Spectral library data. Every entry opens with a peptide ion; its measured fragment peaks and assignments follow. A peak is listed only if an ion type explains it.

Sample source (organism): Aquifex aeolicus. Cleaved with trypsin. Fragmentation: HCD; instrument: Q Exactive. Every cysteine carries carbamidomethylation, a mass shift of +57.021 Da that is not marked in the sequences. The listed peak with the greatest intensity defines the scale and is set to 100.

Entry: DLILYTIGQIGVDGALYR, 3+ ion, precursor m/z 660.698
175.118 [20%] = y1
201.122 [70%] = a2
229.118 [51%] = b2
299.170 [16%] = internal IGQ
342.202 [40%] = b3
400.217 [11%] = internal TIGQ
455.285 [15%] = b4
579.322 [53%] = y5
694.349 [71%] = y6
793.419 [15%] = y7
814.468 [11%] = b7-H2O
850.437 [100%] = y8
963.517 [37%] = y9
1148.592 [32%] = y11
Reliability: secure, 99%

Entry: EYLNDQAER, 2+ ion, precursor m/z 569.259
175.118 [54%] = y1
265.120 [44%] = a2
293.115 [37%] = b2
503.263 [45%] = y4
618.283 [54%] = y5
732.329 [100%] = y6
845.413 [57%] = y7
Reliability: probable, 90%